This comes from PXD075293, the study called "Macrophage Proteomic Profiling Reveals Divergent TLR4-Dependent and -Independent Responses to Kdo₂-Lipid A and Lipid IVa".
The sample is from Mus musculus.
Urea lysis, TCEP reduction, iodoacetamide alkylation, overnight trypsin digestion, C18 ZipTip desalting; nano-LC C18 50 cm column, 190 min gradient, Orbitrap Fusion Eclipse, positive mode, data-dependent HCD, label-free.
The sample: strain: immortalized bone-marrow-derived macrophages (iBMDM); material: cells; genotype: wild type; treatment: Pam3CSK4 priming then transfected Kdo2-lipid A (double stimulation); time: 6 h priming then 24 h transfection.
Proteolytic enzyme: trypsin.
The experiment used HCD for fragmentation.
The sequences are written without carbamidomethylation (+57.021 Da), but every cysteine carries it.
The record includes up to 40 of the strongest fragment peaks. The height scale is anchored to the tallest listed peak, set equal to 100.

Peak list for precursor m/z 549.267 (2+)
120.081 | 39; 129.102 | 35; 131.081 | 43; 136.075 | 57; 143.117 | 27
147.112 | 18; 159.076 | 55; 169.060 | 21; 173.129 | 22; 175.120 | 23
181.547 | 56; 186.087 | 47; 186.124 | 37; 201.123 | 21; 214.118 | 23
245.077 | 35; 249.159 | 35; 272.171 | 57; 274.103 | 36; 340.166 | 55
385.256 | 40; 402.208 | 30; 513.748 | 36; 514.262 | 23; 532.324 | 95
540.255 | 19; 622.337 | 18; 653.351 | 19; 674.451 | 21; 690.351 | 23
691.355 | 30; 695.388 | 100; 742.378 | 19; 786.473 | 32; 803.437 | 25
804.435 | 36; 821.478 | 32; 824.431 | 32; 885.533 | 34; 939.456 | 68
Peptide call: SADEYFIPR (prob. 0.99)
Mods: none
Elemental formula: C50H72N12O16
Share of listed intensity explained: 46%
Cleavages seen: 7 of 8
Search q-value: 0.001
Source protein: Protein archease (Zbtb8os, Q505B7)
Protein positions: 101-109
Organism: Mus musculus
Measured neutral mass: 1096.519 Da
Peak identities:
ion	m/z
y1	175.120
y2	272.171
y3	385.256
y4	532.324
y5	695.388
y6	824.431
y7	939.456
b2	159.076
b3	274.103
a2	131.081
int(DE)	245.077
F immonium	120.081
Y immonium	136.075